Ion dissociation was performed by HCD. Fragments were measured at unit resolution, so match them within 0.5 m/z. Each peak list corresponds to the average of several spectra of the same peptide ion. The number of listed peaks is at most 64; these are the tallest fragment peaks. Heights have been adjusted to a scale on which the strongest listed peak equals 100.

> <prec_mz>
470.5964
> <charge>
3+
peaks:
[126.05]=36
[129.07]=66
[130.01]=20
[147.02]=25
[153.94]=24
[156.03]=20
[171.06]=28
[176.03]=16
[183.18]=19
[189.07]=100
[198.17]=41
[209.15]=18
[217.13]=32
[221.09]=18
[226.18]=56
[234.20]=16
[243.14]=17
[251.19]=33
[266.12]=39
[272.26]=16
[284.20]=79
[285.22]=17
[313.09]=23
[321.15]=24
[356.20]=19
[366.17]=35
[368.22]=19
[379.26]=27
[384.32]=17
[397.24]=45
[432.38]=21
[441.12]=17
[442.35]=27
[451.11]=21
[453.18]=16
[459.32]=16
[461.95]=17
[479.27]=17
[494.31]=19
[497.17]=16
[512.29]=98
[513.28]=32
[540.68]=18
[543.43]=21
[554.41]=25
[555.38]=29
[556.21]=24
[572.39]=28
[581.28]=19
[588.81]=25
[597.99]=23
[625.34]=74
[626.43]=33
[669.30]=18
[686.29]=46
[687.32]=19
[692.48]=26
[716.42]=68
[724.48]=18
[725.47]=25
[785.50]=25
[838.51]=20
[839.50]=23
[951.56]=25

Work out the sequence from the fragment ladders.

Precursor m/z 470.5964, charge 3+, neutral mass 1408.767 Da.

y ions, from the C-terminus, starting at water plus a proton (19.018):
y1 147.02: +128.00 = K/Q
y2 284.20: +137.18 = H
y3 397.24: +113.04 = L/I
y4 512.29: +115.05 = D
y5 625.34: +113.05 = L/I
y6 724.48: +99.14 = V
y7 838.51: +114.03 = N
y8 951.56: +113.05 = L/I
Gap from the last y ion to MH+: 458.21 = a gap of unknown composition

The b series is read from the N-terminus and starts from a proton (1.007):
b2 217.13: +216.12 = a gap that fits C + L/I, or D + T, or E + S (order open)
b4 459.32: +242.19 = a gap that fits E + L/I, or K/Q + N (order open)
b5 572.39: +113.07 = L/I
b6 686.29: +113.90 = N
b7 785.50: +99.21 = V

From these steps alone: <216.12><242.19>LNVLDLH(K/Q). Leu and Ile weigh the same, so both are written L.

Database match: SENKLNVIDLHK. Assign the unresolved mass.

Gap 216.12 -> SE (216.075)
Gap 242.19 -> NK (242.138)
Its calculated mass is 1408.767 Da, and the precursor gives 1408.767.

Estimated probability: 99%
Fragment assignments:
* 189.07 = a2
* 512.29 = y4
* 284.20 = y2
* 625.34 = y5
* 129.07 = y1-H2O
* 686.29 = b6
* 397.24 = y3
* 266.12 = y2-H2O
* 626.43 = y5 M+1
* 217.13 = b2
* 513.28 = y4 M+1
* 572.39 = b5
* 379.26 = y3-H2O
* 147.02 = y1
* 951.56 = y8
* 785.50 = b7
* 313.09 = b3-H2O or y5^2
* 838.51 = y7
* 494.31 = y4-H2O
* 687.32 = b6 M+1
* 724.48 = y6
* 384.32 = b7-H2O^2
* 459.32 = b4